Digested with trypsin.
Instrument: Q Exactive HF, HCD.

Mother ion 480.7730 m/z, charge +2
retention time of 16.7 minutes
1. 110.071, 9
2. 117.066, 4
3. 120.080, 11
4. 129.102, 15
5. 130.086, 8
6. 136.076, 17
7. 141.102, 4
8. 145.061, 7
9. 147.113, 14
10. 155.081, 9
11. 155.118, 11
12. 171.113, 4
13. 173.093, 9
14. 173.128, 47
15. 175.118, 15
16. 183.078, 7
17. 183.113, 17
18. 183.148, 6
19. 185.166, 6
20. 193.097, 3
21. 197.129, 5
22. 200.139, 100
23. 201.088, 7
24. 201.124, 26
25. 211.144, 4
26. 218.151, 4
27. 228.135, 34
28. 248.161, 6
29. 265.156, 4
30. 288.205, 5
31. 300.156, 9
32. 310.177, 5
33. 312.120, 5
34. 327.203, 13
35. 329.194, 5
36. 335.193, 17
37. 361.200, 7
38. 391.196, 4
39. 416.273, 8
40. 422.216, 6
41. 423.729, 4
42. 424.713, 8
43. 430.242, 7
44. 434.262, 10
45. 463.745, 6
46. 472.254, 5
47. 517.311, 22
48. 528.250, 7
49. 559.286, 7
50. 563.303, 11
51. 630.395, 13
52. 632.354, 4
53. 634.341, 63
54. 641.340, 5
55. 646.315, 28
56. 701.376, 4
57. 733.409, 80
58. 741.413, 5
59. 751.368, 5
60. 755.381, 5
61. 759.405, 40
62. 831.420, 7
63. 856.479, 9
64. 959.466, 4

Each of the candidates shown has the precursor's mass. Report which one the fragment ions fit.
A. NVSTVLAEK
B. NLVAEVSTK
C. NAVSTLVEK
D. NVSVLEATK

B
Totals of matched b and y ions: 1 for A, 9 for B, 1 for C and 2 for D.

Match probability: 0.99
Assignments: y1-H2O at 129.102, y1-NH3 at 130.086, y1 at 147.113, internal VA at 171.113, internal AE-CO at 173.093, internal AE-H2O at 183.078, a2 at 200.139, internal AE at 201.088, b2 at 228.135, y2 at 248.161, internal VAE at 300.156, b3-NH3 at 310.177, b3 at 327.203, y3 at 335.193, y4 at 434.262, prec-NH3++ at 472.254, y5 at 563.303, y6 at 634.341, y7 at 733.409